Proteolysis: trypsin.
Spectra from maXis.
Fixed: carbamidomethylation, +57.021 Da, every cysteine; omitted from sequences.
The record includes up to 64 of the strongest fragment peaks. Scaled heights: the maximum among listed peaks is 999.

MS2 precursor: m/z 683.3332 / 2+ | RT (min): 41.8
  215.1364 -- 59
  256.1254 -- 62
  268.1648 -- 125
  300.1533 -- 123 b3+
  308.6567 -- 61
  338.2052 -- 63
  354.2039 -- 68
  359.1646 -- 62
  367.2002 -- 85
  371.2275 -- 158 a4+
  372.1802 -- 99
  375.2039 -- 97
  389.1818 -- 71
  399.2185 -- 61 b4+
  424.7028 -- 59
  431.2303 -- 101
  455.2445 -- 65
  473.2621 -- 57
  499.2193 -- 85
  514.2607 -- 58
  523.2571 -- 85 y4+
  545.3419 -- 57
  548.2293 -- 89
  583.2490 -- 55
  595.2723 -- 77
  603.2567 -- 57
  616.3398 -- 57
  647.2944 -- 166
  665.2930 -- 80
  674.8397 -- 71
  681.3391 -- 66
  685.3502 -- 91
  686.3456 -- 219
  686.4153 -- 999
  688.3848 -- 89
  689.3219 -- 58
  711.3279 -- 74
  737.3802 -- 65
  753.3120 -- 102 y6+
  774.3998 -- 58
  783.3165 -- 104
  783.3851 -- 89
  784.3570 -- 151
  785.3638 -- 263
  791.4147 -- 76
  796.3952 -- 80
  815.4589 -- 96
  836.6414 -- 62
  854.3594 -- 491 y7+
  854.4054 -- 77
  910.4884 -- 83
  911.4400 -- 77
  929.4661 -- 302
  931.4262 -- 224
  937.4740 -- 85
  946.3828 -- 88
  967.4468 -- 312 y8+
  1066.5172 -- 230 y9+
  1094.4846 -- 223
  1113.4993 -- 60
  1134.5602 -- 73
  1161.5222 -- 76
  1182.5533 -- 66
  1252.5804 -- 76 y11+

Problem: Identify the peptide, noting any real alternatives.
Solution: LADVLTDDSNFR 99%

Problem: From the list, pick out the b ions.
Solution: b3 and b4.